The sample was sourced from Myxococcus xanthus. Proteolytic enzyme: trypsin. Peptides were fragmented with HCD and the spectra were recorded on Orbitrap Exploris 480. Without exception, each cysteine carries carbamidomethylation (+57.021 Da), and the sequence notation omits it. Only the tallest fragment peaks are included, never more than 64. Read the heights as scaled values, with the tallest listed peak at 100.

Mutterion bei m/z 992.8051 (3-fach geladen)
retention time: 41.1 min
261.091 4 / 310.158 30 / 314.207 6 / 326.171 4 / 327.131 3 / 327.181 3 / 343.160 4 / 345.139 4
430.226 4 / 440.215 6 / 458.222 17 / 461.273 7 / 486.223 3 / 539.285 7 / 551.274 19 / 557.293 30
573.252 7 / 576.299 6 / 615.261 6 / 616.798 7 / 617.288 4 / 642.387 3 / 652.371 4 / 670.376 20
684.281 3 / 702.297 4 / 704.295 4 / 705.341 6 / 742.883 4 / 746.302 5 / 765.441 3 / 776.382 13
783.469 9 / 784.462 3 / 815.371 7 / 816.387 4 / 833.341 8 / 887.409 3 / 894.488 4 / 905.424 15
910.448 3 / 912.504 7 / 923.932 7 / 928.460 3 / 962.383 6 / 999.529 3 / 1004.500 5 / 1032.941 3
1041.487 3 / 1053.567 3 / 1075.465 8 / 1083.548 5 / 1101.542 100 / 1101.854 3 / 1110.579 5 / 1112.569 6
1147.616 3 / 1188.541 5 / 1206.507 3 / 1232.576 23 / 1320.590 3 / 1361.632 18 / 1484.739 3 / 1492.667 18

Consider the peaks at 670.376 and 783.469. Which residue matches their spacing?
Observed 113.093, residue mass 113.084, matched to leucine or isoleucine (L/I).

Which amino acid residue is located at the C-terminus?
Residue: lysine (K).

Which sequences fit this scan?
1. AGDTLVILESMK(bio)MEMPVEAEDGGTVK	0.90

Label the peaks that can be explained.
261.091,internal ME
314.207,internal TLV
326.171,internal PVE
327.131,b4-H2O
345.139,b4
440.215,b5-H2O
458.222,b5
461.273,y5
486.223,internal MK(bio)
539.285,b6-H2O
551.274,y11^2+
557.293,b6
573.252,internal SMK(bio)
576.299,y6
615.261,internal K(bio)ME
616.798,y12^2+
642.387,a7
652.371,b7-H2O
670.376,b7
702.297,internal ESMK(bio)
704.295,internal SMK(bio)M
705.341,y7
742.883,b12^2+
746.302,internal MK(bio)ME
765.441,b8-H2O
776.382,y8
783.469,b8
887.409,y9-H2O
894.488,b9-H2O
905.424,y9
912.504,b9
923.932,y15^2+
999.529,b10
1004.500,y10
1032.941,y17^2+
1083.548,y11-H2O
1101.542,y11
1112.569,b11-H2O
1232.576,y12
1361.632,y13
1484.739,b12
1492.667,y14

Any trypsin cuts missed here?
Count: 0.

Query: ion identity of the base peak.
m/z 1101.542 is y11: the last 11 residues (PVEAEDGGTVK), charge 1+.

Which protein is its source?
Acetyl-CoA carboxylase biotin carboxyl carrier protein subunit (BHS09_27985, Q1A7N3), residues 25 to 50.